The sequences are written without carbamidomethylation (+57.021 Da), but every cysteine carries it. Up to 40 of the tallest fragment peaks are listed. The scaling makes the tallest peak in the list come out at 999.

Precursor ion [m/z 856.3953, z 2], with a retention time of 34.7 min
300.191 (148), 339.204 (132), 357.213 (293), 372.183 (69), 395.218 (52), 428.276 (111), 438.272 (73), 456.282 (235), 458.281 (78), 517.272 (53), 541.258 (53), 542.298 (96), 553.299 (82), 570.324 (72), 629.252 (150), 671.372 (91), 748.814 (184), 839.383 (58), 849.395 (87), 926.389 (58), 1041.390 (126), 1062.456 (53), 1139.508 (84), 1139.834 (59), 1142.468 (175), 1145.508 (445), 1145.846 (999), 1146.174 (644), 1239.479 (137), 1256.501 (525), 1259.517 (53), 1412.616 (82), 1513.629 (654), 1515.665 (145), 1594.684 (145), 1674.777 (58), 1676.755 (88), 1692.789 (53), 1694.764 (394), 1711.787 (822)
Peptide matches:
- VVTGVNTDDN[Ammonia-loss]GDFTFK (confidence 70%)
Measured neutral mass: 1710.776 Da
Annotation:
300.191: b3
339.204: b4-H2O
357.213: b4
438.272: b5-H2O
456.282: b5
542.298: y4
553.299: b6-NH3
570.324: b6
671.372: b7
748.814: y14-NH3++
926.389: y8
1142.468: y10
1239.479: y11-NH3
1256.501: y11
1513.629: y14
1711.787: precursor

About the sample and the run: Sample organism: Flavobacterium johnsoniae. Digestion: trypsin. MS used: timsTOF Pro.